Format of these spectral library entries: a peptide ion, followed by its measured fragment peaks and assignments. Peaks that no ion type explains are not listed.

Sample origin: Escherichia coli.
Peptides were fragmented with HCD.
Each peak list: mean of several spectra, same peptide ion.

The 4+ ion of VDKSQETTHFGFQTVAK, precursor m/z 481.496
147.113 : 91 = y1
187.108 : 30 = a2
200.140 : 26 = y2-H2O
201.124 : 32 = y2-NH3
216.098 : 25 = SQ internal
218.150 : 100 = y2
244.129 : 45 = DK internal
317.219 : 25 = y3
418.267 : 38 = y4
517.775 : 24 = y9++
570.294 : 20 = y15+++
608.636 : 40 = y16+++
738.862 : 17 = y13-NH3++
750.415 : 69 = y7
781.883 : 18 = y14-H2O++
782.381 : 22 = y14-NH3++
790.889 : 71 = y14++
897.484 : 57 = y8
1034.543 : 16 = y9
Reliability: secure

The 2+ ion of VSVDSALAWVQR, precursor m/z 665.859
159.113 : 69 = a2
169.097 : 18 = b2-H2O
175.119 : 52 = y1
187.108 : 84 = b2
268.166 : 26 = b3-H2O
303.177 : 24 = y2
402.247 : 34 = y3
588.326 : 70 = y4
659.363 : 100 = y5
772.447 : 80 = y6
843.484 : 42 = y7
930.516 : 65 = y8
1045.544 : 84 = y9
1144.610 : 24 = y10
1231.642 : 17 = y11
Reliability: secure

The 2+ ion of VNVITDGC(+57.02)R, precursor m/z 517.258
72.081 : 58 = V immonium
86.097 : 47 = L/I immonium
175.119 : 10 = y1
186.124 : 18 = a2
197.092 : 16 = b2-NH3
214.118 : 100 = b2
215.139 : 19 = IT internal
313.186 : 23 = b3
392.170 : 38 = y3
507.197 : 7 = y4
608.245 : 49 = y5
721.329 : 38 = y6
820.397 : 16 = y7
934.443 : 3 = y8
Reliability: secure

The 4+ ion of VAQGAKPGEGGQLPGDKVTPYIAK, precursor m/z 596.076
171.113 : 66 = b2
200.103 : 22 = AQ internal
200.139 : 23 = y2-H2O
218.150 : 48 = y2
261.123 : 13 = PY internal
270.108 : 14 = PGD internal
299.171 : 11 = b3
331.234 : 14 = y3
398.205 : 19 = PGDK internal
526.223 : 20 = PGEGGQ internal
591.350 : 42 = y5
609.659 : 13 = y18+++
692.397 : 33 = y6
695.044 : 30 = y21+++
737.731 : 17 = y22+++
761.409 : 34 = y23+++
772.427 : 12 = y15++
791.471 : 22 = y7
865.458 : 11 = y17++
895.460 : 13 = b10
913.985 : 100 = y18++
919.564 : 12 = y8
1091.609 : 15 = y10
1188.661 : 91 = y11
Reliability: secure